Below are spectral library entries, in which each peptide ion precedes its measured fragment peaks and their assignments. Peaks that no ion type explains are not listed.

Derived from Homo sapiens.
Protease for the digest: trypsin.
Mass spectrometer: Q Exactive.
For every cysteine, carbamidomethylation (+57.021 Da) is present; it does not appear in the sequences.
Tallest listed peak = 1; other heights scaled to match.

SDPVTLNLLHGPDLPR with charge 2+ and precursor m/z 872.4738
169.133 <0.75> "PV-CO internal"
175.119 <0.33> "y(1)"
183.111 <0.09> "VT-H2O internal"
183.149 <0.38> "LP-CO internal"
187.145 <0.14> "TL-CO internal"
197.130 <0.40> "PV internal"
201.123 <0.14> "VT internal"
203.066 <0.09> "b(2)"
211.145 <0.17> "LP internal"
215.139 <0.17> "TL internal"
228.135 <0.19> "LN internal"
255.145 <0.23> "y(2)-NH3"
272.169 <0.30> "y(2)"
300.118 <0.35> "b(3)"
312.153 <0.09> "DPV internal"
329.182 <0.13> "TLN internal"
385.255 <1.00> "y(3)"
399.185 <0.13> "b(4)"
482.230 <0.09> "b(5)-H2O"
597.333 <0.19> "y(5)"
638.389 <0.09> "PVTLNL internal"
654.352 <0.64> "y(6)"
791.416 <0.70> "y(7)"
904.492 <0.36> "y(8)"
1017.580 <0.20> "y(9)"
1131.612 <0.40> "y(10)"
1244.707 <0.23> "y(11)"
1345.778 <0.32> "y(12)"
Posterior probability: 0.99

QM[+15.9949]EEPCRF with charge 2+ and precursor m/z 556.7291
258.093 <0.18> "b(2)-H2O"
259.073 <0.51> "b(2)-NH3"
322.186 <0.12> "y(2)"
388.119 <0.11> "b(3)-NH3"
482.219 <0.09> "y(3)"
562.245 <0.18> "y(4)-NH3"
579.266 <1.00> "y(4)"
690.304 <0.20> "y(5)-H2O"
708.306 <0.14> "y(5)"
819.328 <0.12> "y(6)-H2O"
837.349 <0.24> "y(6)"
Posterior probability: 0.99